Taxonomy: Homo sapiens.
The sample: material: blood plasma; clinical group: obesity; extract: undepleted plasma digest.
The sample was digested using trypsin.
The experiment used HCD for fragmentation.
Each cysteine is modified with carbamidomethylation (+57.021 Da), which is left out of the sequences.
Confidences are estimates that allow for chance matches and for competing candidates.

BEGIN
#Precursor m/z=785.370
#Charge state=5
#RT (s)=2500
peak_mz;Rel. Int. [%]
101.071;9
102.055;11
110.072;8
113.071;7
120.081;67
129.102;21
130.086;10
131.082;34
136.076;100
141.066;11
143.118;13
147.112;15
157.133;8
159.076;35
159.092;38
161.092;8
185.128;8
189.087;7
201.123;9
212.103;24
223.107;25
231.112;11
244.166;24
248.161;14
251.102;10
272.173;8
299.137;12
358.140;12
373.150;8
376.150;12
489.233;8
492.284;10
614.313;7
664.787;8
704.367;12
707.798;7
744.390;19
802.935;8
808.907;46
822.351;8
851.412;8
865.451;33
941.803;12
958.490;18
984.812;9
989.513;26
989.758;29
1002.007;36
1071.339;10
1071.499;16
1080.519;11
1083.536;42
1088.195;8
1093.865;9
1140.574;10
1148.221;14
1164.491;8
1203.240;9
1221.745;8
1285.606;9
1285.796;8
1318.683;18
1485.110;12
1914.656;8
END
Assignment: ASASYYEQYHSLNEIYSWIEFITERHPDMLTK at M+1 [0.40]; ASASYYEQYHSLN(deam)EIYSWIEFITERHPDMLTK [0.30]; ASASYYEQ(deam)YHSLNEIYSWIEFITERHPDMLTK [0.20]
Protein: Carboxypeptidase B2 (CPB2, Q96IY4)
What each peak is (first sequence):
136.076 imm Y
120.081 imm F
808.907 y13++
1083.536 y17++
159.092 imm W
1002.007 y16++
159.076 b2
131.082 a2
865.451 y14++
223.107 internal SY-CO
212.103 b3-H2O
129.102 y1-H2O
744.390 y12++
958.490 y15++
147.112 y1
248.161 y2
1148.221 y27+++
704.367 y6
299.137 b4-H2O
102.055 imm E
141.066 b2-H2O
130.086 y1-NH3
492.284 y4
251.102 internal SY
1093.865 y26+++
201.123 internal SL
101.071 imm Q
110.072 imm H
822.351 b14++
614.313 y10++